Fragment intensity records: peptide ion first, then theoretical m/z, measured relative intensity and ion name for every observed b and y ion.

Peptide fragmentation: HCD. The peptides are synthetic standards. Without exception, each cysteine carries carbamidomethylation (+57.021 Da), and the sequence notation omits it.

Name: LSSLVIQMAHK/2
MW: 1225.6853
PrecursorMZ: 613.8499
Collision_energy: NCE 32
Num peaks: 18
147.113 48 y1
201.123 45 b2
284.172 27 y2
288.155 20 b3
355.209 8 y3
401.239 10 b4
413.734 8 y7²⁺
470.276 6 y8²⁺
486.249 20 y4
500.308 12 b5
513.792 19 y9²⁺
540.797 3 b10²⁺
557.308 19 y10²⁺
727.392 100 y6
826.460 69 y7
939.544 15 y8
1026.576 34 y9
1113.609 17 y10

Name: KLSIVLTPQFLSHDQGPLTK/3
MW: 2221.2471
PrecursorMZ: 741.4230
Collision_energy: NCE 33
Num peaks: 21
147.113 64 y1
242.186 24 b2
248.160 26 y2
448.235 19 y8²⁺
491.751 18 y9²⁺
515.319 21 y5
643.377 25 y6
654.455 15 b6
734.383 100 y13²⁺
755.503 31 b7
758.404 30 y7
784.907 47 y14²⁺
841.449 34 y15²⁺
882.986 18 b16²⁺
890.983 42 y16²⁺
895.463 40 y8
982.495 70 y9
991.041 51 y18²⁺
1095.579 27 y10
1242.648 25 y11
1467.759 59 y13

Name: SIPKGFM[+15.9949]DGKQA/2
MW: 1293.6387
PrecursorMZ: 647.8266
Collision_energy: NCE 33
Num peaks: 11
201.123 60 b2
218.114 12 y2
403.230 10 y4
499.242 7 y9²⁺
518.257 6 y5
547.769 100 y10²⁺
603.303 14 b11²⁺
604.311 6 y11²⁺
869.382 20 y8
1077.540 6 b10
1094.530 28 y10